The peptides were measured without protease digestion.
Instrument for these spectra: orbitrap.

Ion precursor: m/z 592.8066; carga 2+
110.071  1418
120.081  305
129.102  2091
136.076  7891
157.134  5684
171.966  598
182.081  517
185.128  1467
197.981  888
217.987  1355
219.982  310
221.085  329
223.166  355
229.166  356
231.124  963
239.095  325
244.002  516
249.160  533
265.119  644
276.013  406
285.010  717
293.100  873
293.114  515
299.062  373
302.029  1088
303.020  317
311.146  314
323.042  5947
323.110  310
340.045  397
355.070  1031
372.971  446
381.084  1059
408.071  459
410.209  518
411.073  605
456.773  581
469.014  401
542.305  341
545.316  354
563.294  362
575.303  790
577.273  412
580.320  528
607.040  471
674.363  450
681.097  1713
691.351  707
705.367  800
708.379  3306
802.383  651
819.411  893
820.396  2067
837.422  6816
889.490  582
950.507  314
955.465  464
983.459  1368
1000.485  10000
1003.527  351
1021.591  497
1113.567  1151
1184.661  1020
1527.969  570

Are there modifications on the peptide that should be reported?
No reportable modification.

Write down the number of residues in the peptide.
9 residues long.

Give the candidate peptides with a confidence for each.
ALYEQRKNY - 99%

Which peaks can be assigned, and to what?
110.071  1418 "?"
120.081  305 "?"
129.102  2091 "?"
136.076  7891 "imm(Y)"
157.134  5684 "a2"
171.966  598 "?"
182.081  517 "y1"
185.128  1467 "b2"
197.981  888 "?"
217.987  1355 "?"
219.982  310 "?"
221.085  329 "?"
223.166  355 "?"
229.166  356 "?"
231.124  963 "?"
239.095  325 "?"
244.002  516 "?"
249.160  533 "?"
265.119  644 "internal-YE-CO"
276.013  406 "?"
285.010  717 "?"
293.100  873 "?"
293.114  515 "internal-YE"
299.062  373 "?"
302.029  1088 "?"
303.020  317 "?"
311.146  314 "?"
323.042  5947 "?"
323.110  310 "?"
340.045  397 "?"
355.070  1031 "?"
372.971  446 "?"
381.084  1059 "?"
408.071  459 "?"
410.209  518 "y6-H2O 2+"
411.073  605 "?"
456.773  581 "?"
469.014  401 "?"
542.305  341 "internal-EQRK"
545.316  354 "?"
563.294  362 "y4-NH3"
575.303  790 "?"
577.273  412 "internal-YEQR"
580.320  528 "y4"
607.040  471 "?"
674.363  450 "?"
681.097  1713 "?"
691.351  707 "y5-NH3"
705.367  800 "?"
708.379  3306 "y5"
802.383  651 "?"
819.411  893 "y6-H2O"
820.396  2067 "y6-NH3"
837.422  6816 "y6"
889.490  582 "b7"
950.507  314 "?"
955.465  464 "?"
983.459  1368 "y7-NH3"
1000.485  10000 "y7"
1003.527  351 "b8"
1021.591  497 "?"
1113.567  1151 "y8"
1184.661  1020 "?"
1527.969  570 "?"